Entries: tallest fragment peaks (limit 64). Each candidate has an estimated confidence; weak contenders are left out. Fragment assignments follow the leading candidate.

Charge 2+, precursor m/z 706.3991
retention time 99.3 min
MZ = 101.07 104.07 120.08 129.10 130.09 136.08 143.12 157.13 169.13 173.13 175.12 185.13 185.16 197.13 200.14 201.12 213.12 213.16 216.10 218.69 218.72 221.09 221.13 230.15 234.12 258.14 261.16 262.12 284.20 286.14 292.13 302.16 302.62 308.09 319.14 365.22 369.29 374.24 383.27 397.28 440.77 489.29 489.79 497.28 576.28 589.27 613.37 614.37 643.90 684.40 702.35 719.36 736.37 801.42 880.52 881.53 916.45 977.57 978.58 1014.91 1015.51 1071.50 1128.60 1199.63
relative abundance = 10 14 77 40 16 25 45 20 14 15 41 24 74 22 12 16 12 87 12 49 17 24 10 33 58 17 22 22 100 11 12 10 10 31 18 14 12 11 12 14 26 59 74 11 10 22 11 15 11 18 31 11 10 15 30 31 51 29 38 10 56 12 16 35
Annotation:
175.12  y1
589.27  y4
702.35  y5
801.42  y6
916.45  y7
1015.51  y8
1128.60  y9
1199.63  y10
213.16  b2
284.20  b3
397.28  b4
977.57  b9-H2O
185.16  a2
369.29  a4
383.27  int(VAIV)
101.07  Imm-Q
Sequence: LVAIVDVID[Carbamidomethyl]QNR, favoured

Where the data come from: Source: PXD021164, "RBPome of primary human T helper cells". Taxonomy: Homo sapiens. The study maps RNA-binding proteins (the RBPome) of primary T helper cells by UV crosslinking followed by oligo-dT RNA interactome capture and orthogonal organic phase separation. This human RNA interactome capture subset compares UV-crosslinked with non-crosslinked CD4+ T cell blasts cultured under TH0 conditions from separate donors, plus one induced regulatory T cell sample. The sample: material: CD4+ T helper cells (TH0 culture); treatment: UV crosslinking; extract: oligo-dT RNA interactome capture eluate, RNase treated. The digesting enzyme was trypsin. Instrument: Q Exactive HF, HCD.